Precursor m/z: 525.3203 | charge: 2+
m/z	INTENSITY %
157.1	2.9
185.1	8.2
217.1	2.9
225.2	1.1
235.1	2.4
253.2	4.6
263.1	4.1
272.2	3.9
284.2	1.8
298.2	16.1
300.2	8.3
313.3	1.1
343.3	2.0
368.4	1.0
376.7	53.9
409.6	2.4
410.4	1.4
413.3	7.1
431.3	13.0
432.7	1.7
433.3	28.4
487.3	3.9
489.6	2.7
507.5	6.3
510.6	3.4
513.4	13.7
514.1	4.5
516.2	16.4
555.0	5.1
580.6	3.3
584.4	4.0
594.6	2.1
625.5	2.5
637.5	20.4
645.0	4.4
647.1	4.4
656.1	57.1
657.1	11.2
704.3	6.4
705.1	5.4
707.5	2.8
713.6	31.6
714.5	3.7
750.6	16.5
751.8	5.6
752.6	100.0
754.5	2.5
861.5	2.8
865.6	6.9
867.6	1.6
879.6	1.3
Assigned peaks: 752.6 = y8, 376.7 = y8^2, 433.3 = y9^2, 637.5 = y7-H2O, 516.2 = parent-H2O^2, 298.2 = b3, 513.4 = y5, 185.1 = y1 or b2, 584.4 = y6, 157.1 = a2, 707.5 = b8, 594.6 = b7, 343.3 = y3
Possible sequences: {"AIIPAAGLGTR(+10)": 0.99}
Mods: a heavy SILAC label on R11 | Calculated monoisotopic mass: 1048.6268 Da | Matched intensity: 52% | Bonds covered: 6 of 10 | Precursor neutral mass: 1048.626 Da | Residues the ladder does not order: A1-I2, P4-A5, G9-R11

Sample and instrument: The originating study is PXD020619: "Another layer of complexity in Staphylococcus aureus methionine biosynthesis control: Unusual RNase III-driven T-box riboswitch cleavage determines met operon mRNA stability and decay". Sampled organism(s): Staphylococcus aureus subsp. aureus str. Newman. Experimental condition: strain: Newman; material: cells; medium: chemically defined medium without methionine; treatment: methionine addition after methionine deprivation; dose: 10 mM methionine. The digestion used trypsin. Low-resolution MS/MS; allow 0.5 m/z on fragment masses.